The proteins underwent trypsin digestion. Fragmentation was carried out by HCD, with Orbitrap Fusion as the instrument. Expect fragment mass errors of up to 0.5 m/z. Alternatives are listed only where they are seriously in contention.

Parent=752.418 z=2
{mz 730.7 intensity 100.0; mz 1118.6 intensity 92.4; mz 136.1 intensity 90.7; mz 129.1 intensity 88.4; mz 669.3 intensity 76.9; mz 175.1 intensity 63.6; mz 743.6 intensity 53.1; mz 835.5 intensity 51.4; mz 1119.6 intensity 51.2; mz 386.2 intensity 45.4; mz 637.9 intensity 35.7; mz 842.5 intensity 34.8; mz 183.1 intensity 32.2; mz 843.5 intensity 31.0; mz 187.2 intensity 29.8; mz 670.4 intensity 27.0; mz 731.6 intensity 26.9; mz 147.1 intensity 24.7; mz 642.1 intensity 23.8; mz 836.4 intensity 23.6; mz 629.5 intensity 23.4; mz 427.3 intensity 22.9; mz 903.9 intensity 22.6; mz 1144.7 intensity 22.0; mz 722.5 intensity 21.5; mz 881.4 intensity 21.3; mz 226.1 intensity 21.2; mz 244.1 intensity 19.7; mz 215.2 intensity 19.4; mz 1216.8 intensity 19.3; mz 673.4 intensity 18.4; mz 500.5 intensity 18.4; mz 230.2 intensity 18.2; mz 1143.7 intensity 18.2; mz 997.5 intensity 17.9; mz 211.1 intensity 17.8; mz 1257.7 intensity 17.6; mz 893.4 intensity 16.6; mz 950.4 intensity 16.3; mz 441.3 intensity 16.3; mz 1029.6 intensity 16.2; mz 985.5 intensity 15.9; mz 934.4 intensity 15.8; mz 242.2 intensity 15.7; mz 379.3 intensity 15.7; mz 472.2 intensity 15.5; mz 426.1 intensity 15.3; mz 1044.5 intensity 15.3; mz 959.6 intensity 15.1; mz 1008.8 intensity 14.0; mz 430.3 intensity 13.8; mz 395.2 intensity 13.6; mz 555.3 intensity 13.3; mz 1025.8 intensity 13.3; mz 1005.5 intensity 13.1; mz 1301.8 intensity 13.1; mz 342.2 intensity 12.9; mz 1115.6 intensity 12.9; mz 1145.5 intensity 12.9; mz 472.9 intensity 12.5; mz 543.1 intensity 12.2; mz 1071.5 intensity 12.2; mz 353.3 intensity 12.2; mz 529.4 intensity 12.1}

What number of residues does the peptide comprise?
The peptide is 13 residues long.

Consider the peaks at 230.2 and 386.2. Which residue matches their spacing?
The spacing comes out at 156.0. That corresponds to arginine (R), residue mass 156.1.

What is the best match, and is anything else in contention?
* TQRPADVIFSTIR - 0.99

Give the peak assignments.
mz,ion
175.1,y_1
230.2,b_2
386.2,b_3
441.3,b_8(2+)
637.9,y_11(2+)
669.3,b_6
670.4,b_6 M+1
743.6,precursor-H2O(2+)
835.5,y_7
836.4,y_7 M+1
881.4,b_8
950.4,y_8
1115.6,b_10
1118.6,y_10
1119.6,y_10 M+1
1257.7,y_11-NH3

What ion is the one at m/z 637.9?
m/z 637.9 = y_11(2+); the last 11 residues (RPADVIFSTIR), charge 2+.